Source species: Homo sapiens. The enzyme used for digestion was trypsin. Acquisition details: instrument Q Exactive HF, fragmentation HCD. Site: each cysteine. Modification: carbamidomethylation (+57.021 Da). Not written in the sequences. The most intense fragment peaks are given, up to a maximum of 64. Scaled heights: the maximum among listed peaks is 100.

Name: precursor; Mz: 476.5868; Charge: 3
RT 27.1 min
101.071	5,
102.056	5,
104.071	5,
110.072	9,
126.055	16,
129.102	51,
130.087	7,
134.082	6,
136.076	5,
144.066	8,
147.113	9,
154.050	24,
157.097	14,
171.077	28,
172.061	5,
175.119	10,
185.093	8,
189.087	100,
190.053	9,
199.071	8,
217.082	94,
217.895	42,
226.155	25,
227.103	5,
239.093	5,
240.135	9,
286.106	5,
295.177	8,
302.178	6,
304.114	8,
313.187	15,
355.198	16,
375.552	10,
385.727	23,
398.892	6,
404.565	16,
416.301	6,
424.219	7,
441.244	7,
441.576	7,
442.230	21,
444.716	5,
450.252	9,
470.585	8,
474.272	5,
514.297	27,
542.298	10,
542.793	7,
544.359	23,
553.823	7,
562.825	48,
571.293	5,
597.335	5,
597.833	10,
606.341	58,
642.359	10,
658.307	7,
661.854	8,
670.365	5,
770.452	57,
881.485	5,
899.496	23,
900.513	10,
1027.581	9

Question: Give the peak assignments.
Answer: imm(Q) (101.071); imm(E) (102.056); y1-H2O (129.102); y1-NH3 (130.087); y1 (147.113); int. SP-CO (157.097); int. SP (185.093); a2 (189.087); b2-H2O (199.071); b2 (217.082); int. PK (226.155); int. EP (227.103); b3-H2O (286.106); int. SPK-H2O (295.177); b3 (304.114); int. SPK (313.187); int. PKE (355.198); y9+++ (375.552); y6++ (385.727); y10+++ (404.565); y3 (416.301); y7-H2O++ (441.244); int. ESPK (442.230); y7++ (450.252); parent-H2O+++ (470.585); y8++ (514.297); y4 (544.359); y9-H2O++ (553.823); y9++ (562.825); y10-H2O++ (597.335); y10-NH3++ (597.833); y10++ (606.341); b6 (658.307); y11-H2O++ (661.854); y6 (770.452); y7-H2O (881.485); y7 (899.496); y8 (1027.581)

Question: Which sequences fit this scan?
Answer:
1) SESPKEPEQLRK (99%)